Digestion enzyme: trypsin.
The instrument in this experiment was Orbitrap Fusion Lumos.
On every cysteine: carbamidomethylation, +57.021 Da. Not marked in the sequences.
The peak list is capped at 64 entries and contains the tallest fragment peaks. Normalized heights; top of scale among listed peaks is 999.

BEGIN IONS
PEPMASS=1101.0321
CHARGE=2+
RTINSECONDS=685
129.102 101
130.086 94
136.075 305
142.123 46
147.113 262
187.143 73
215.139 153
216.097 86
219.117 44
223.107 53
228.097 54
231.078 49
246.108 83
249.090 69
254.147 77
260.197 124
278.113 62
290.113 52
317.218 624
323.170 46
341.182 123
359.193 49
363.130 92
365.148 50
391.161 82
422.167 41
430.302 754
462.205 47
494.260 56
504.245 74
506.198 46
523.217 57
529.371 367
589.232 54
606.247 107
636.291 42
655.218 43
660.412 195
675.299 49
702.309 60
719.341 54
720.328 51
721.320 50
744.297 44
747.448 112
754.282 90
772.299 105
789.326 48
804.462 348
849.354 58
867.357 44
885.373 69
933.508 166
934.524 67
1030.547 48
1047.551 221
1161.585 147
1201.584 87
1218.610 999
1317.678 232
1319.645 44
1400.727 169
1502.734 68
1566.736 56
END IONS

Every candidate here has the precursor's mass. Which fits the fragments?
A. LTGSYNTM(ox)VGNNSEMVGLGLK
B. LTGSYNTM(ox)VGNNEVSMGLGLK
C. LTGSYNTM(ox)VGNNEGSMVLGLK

(C)

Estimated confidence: secure
Assigned peaks: 147.113 is y1 +K, 260.197 is y2 +L, 317.218 is y3 +G, 430.302 is y4 +L, 529.371 is y5 +V, 660.412 is y6 +M, 747.448 is y7 +S, 804.462 is y8 +G, 933.508 is y9 +E, 1047.551 is y10 +N, 1161.585 is y11 +N, 1218.610 is y12 +G, 1317.678 is y13 +V, 215.139 is b2 +LT, 359.193 is b4 +GS, 636.291 is b6 +YN, 129.102 is y1-H2O, 130.086 is y1-NH3, 1201.584 is y12-NH3, 1400.727 is y14-CH4SO, 254.147 is b3-H2O, 341.182 is b4-H2O, 504.245 is b5-H2O, 719.341 is b7-H2O, 867.357 is b8-NH3, 187.143 is a2, 216.097 is int NT, 228.097 is int TGS-H2O, 231.078 is int TM(ox)-H2O, 246.108 is int TGS, 249.090 is int TM(ox), 278.113 is int YN, 363.130 is int NTM(ox), 365.148 is int SYN, 422.167 is int GSYN, 462.205 is int NTM(ox)V, 136.075 is Imm-Y